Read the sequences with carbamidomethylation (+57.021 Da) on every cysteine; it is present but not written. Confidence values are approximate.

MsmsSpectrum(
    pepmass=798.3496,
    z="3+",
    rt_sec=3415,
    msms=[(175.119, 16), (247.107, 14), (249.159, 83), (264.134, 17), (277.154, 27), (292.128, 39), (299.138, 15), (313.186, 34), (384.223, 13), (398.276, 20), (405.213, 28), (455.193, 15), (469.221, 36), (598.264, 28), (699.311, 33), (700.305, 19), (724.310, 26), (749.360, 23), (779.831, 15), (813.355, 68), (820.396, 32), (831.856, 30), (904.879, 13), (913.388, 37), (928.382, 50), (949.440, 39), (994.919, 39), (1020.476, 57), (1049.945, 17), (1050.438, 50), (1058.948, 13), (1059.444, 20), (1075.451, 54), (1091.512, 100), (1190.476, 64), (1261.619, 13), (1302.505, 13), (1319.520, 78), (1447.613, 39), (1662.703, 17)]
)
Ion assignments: {"y1 +R": 175.119, "y3 +YM": 469.221, "y4 +E": 598.264, "y5 +T": 699.311, "y6 +N": 813.355, "y7 +D": 928.382, "y8 +F": 1075.451, "y9 +D": 1190.476, "y10 +E": 1319.520, "y11 +K": 1447.613, "y11 2+": 724.310, "y13 +SQ": 1662.703, "y13 2+": 831.856, "y14 2+ +Y": 913.388, "y15 2+ +Y": 994.919, "y16 2+ +Q": 1058.948, "b2 +LY": 277.154, "b3 +Q": 405.213, "y12-NH3 2+": 779.831, "y14-NH3 2+": 904.879, "y16-H2O 2+": 1049.945, "y16-NH3 2+": 1050.438, "a2": 249.159, "int. YQ-CO": 264.134, "int. YQ": 292.128, "int. YQY": 455.193, "y16 2+ isotope": 1059.444}
Top candidate: LYQYYSQKEDFDNTEYMR
Confidence: 99%
Modifications: none
Molecular formula: C107H149N25O36S
Calculated monoisotopic mass: 2392.0318 Da
Precursor mass error: -2.0 ppm
Explained intensity: 71%
Neutral mass: 2392.027 Da
Stretches of unproven order: L1-Y2, S6-Q7, Y16-M17

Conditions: The sample analysed here came from Segatella baroniae B14. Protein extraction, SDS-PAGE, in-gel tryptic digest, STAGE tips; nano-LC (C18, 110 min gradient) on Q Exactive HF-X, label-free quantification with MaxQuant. Sample conditions: strain: B14; material: cells; medium: M2-B. Protein digestion was performed with trypsin. The method of fragmentation was HCD.